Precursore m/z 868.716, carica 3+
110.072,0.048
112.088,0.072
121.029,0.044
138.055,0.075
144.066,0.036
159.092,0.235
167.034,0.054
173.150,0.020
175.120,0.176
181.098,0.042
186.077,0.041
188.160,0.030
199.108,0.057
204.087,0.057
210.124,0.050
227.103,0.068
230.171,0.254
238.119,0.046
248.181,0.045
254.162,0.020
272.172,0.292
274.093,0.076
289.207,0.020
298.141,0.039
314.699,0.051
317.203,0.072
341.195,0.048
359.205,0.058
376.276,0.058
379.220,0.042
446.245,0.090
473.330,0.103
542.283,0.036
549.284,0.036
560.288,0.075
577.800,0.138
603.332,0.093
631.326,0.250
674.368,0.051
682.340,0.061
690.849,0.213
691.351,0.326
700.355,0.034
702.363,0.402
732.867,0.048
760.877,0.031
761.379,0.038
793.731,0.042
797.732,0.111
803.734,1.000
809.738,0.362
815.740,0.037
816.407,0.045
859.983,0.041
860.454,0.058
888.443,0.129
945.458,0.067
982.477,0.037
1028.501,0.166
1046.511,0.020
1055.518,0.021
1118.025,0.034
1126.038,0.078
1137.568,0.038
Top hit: [TMT6plex]-SEGGAAWGT[Phospho]PEAS[Phospho]QEELRSPR (medium, 80%); [TMT6plex]-SEGGAAWGT[Phospho]PEASQEELRS[Phospho]PR (very low, 15%)
From protein: Striated muscle-specific serine/threonine-protein kinase (Speg, Q62407)
Neutral mass: 2603.126 Da
Peaks accounted for, assuming the first: [(112.088, "imm. R-NH3"), (159.092, "imm. W"), (175.120, "y1"), (230.171, "cleaved tag"), (254.162, "y2-H2O"), (272.172, "y2"), (289.207, "a1"), (298.141, "PEA internal"), (314.699, "y5²⁺"), (317.203, "b1"), (341.195, "y3-H2O"), (359.205, "y3"), (379.220, "y6²⁺"), (446.245, "b2"), (542.283, "b4-H2O"), (560.288, "b4"), (577.800, "y10-H3PO4²⁺"), (603.332, "a5"), (631.326, "b5"), (674.368, "a6"), (690.849, "y12-H3PO4²⁺"), (691.351, "y12-H3PO4²⁺+i"), (702.363, "b6"), (888.443, "b7"), (945.458, "b8"), (1028.501, "b9-H3PO4")]

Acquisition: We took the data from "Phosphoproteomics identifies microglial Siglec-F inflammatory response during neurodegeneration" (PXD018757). The sample analysed here came from Mus musculus. The sample: method: TMT labelled, phosphopeptide enrichment, LC-MS/MS. Enzyme: trypsin. Note that fragmentation was by HCD.